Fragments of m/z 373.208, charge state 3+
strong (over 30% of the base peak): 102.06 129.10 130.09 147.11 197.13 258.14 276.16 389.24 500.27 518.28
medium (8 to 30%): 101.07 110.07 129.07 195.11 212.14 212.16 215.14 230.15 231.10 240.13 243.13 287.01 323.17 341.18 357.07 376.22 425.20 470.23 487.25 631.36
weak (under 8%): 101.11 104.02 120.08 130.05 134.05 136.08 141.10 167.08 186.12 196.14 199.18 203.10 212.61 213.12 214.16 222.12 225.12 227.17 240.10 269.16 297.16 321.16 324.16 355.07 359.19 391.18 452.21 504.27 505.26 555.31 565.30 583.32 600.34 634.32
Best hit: KTEQLELEK
ID confidence: 0.99
Modifications: none
Molecular formula: C48H84N12O18
Calculated mass: 1116.6027 Da
Cleavages seen: 7 of 8
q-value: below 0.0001
Protein's organism: Bacillus subtilis
Neutral mass: 1116.602 Da
Order not shown by the fragments: K1-T2
Ion assignments:
101.07  immonium Q
101.11  a1
102.06  immonium E
129.10  y1-H2O
130.09  y1-NH3
147.11  y1
203.10  internal TE-CO
212.14  b2-H2O
213.12  b2-NH3
215.14  internal LE-CO
225.12  internal LE-H2O
230.15  b2
231.10  internal TE
243.13  internal LE
258.14  y2-H2O
276.16  y2
341.18  b3-H2O
359.19  b3
389.24  y3
470.23  b4-NH3
487.25  b4
500.27  y4-H2O
518.28  y4
600.34  b5
631.36  y5

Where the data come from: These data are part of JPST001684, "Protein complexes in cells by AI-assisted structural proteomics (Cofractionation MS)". Taxon: Bacillus subtilis subsp. subtilis str. 168. Conditions of this sample: strain: 168. Digestion was done with trypsin. Mass spectrometer used: Q Exactive.